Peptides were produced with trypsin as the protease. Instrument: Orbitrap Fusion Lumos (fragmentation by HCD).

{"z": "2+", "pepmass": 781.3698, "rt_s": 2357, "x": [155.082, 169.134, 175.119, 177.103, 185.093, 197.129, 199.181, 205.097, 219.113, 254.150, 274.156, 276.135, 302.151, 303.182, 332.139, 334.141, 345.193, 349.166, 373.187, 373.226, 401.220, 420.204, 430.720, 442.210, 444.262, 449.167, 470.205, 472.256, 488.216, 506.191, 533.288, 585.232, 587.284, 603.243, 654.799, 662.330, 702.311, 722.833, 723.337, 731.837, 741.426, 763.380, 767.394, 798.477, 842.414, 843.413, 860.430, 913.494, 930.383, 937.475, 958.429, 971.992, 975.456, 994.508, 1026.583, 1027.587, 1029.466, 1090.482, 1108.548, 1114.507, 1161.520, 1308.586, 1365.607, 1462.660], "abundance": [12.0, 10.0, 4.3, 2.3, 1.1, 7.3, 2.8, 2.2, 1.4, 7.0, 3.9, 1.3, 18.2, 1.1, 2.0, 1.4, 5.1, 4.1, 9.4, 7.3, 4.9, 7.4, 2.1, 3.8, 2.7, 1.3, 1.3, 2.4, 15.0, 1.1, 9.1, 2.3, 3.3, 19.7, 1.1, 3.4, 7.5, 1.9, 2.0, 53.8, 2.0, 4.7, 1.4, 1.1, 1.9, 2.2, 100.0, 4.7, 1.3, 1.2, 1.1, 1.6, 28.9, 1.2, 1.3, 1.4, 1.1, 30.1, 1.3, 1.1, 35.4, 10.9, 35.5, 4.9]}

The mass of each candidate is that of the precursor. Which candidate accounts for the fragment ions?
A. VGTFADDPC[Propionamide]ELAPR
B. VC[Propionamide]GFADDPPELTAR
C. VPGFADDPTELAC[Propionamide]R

Answer: C, VPGFADDPTELAC[Propionamide]R. Matched b and y ions stand at 3 for A, 3 for B and 22 for C.

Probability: 90%
Peaks accounted for: {"internal PG": 155.082, "a(2)+": 169.134, "y(1)+": 175.119, "internal GF-CO": 177.103, "b(2)+": 197.129, "internal GF": 205.097, "internal FA": 219.113, "b(3)+": 254.150, "internal GFA": 276.135, "internal PGF": 302.151, "y(2)-NH3+": 332.139, "internal FAD": 334.141, "y(2)+": 349.166, "internal PGFA": 373.187, "a(4)+": 373.226, "b(4)+": 401.220, "y(3)+": 420.204, "y(7)++": 430.720, "a(5)+": 444.262, "internal FADD": 449.167, "b(5)+": 472.256, "internal ELAC[Propionamide]": 488.216, "y(4)+": 533.288, "b(6)+": 587.284, "internal PGFADD": 603.243, "y(11)++": 654.799, "y(5)+": 662.330, "b(7)+": 702.311, "y(13)-H2O++": 722.833, "y(13)-H2O++ isotope": 723.337, "y(13)++": 731.837, "y(6)+": 763.380, "y(7)-H2O+": 842.414, "y(7)+": 860.430, "y(8)-NH3+": 958.429, "y(8)+": 975.456, "y(9)+": 1090.482, "y(10)+": 1161.520, "y(11)+": 1308.586, "y(12)+": 1365.607, "y(13)+": 1462.660}